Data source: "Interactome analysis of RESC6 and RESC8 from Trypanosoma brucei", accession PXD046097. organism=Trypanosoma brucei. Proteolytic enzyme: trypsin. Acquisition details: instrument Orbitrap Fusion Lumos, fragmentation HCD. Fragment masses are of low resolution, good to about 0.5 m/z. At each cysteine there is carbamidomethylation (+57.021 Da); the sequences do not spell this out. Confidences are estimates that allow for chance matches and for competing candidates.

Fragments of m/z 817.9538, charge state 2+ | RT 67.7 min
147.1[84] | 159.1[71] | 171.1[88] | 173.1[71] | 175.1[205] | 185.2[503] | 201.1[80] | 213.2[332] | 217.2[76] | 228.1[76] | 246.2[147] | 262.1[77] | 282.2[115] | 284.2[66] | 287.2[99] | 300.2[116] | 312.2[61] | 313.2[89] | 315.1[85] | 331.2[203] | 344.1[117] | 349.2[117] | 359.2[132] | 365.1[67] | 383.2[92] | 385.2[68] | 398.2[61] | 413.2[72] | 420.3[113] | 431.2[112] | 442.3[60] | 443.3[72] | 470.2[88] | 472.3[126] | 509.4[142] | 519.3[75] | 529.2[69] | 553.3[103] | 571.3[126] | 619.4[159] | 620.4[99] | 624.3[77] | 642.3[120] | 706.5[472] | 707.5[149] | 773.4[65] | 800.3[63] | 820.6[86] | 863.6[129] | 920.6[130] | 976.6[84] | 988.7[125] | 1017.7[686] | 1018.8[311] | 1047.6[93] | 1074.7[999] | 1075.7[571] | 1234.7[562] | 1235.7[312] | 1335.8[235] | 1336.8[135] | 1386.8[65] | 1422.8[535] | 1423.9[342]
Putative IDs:
1. VLSTCGPTLSFLLAR - 99%
Modified residues: only the fixed ones | Calculated monoisotopic mass: 1633.8862 Da | Error: +4.2 ppm | Cleavages seen: 12 of 14 | Source protein: Uncharacterized protein (Tb08.5H5.720, Q57UI2) | Stretches of unproven order: V1-L2, T8-L9
Annotation:
* 175.1 = y1
* 185.2 = a2
* 213.2 = b2
* 228.1 = y2-H2O
* 246.2 = y2
* 282.2 = b3-H2O
* 300.2 = b3
* 359.2 = y3
* 383.2 = b4-H2O
* 472.3 = y4
* 509.4 = y9^2
* 619.4 = y5
* 706.5 = y6
* 707.5 = y6 13C
* 920.6 = y8
* 1017.7 = y9
* 1018.8 = y9 13C
* 1074.7 = y10
* 1075.7 = y10 13C
* 1234.7 = y11
* 1235.7 = y11 13C
* 1335.8 = y12
* 1336.8 = y12 13C
* 1422.8 = y13
* 1423.9 = y13 13C